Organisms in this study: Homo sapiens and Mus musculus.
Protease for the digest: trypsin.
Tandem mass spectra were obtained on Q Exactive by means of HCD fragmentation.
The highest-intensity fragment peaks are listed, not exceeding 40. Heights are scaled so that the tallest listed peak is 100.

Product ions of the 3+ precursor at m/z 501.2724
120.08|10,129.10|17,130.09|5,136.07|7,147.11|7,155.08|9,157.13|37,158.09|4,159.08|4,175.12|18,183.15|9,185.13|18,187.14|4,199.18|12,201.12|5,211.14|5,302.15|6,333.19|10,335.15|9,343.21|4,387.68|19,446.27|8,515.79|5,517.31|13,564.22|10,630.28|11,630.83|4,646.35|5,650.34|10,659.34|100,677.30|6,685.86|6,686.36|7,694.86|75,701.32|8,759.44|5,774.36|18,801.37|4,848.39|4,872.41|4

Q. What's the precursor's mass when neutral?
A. From (m/z − 1.00728) × 3 we get 1500.795 Da.

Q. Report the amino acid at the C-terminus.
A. Residue: arginine (R).

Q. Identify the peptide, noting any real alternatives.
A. {"LAGTERDLEAISAR": "99%"}

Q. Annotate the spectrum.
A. {"175.12": "y1 +R", "333.19": "y3 +SA", "446.27": "y4 +I", "517.31": "y5 +A", "646.35": "y6 +E", "759.44": "y7 +L", "515.79": "y9++ +RD", "630.83": "y11++ +TE", "659.34": "y12++ +G", "694.86": "y13++ +A", "185.13": "b2 +LA", "158.09": "y1-NH3", "650.34": "y12-H2O++", "685.86": "y13-H2O++", "157.13": "a2", "159.08": "int GT", "201.12": "int IS", "686.36": "y13-H2O++ 13C"}

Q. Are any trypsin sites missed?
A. 1, C-terminal to R6.

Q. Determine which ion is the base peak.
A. At m/z 659.34 the ion is y12++, which denotes the last 12 residues (GTERDLEAISAR), charge 2+.

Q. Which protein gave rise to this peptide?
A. Spectrin beta chain (Sptbn2, Q68FG2, Mus musculus), residues 1001 to 1014.

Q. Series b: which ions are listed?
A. b2.